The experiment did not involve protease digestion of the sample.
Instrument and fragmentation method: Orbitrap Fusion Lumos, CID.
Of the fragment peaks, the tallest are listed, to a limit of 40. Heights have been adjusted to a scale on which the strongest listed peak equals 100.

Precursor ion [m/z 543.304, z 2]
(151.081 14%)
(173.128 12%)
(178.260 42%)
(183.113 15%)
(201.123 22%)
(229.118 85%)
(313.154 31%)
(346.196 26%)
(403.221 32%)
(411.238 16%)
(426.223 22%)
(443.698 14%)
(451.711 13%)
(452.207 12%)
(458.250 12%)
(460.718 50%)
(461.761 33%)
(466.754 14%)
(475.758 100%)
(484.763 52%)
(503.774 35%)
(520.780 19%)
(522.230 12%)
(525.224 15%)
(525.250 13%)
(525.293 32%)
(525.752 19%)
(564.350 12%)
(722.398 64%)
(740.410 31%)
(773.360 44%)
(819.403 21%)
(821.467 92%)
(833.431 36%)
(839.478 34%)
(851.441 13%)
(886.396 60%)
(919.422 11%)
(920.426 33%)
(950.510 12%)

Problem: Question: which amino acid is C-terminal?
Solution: V, valine.

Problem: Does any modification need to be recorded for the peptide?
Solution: Nope.

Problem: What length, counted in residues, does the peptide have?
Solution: 9 amino acid residues.

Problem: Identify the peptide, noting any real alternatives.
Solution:
1) EVKHFVVEV (0.99)

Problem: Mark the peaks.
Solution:
201.123,a2
229.118,b2
346.196,y3
411.238,b7-H2O++
475.758,b8-H2O++
484.763,b8++
722.398,b6-H2O
740.410,b6
821.467,b7-H2O
839.478,b7
950.510,b8-H2O

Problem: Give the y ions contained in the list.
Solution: y3.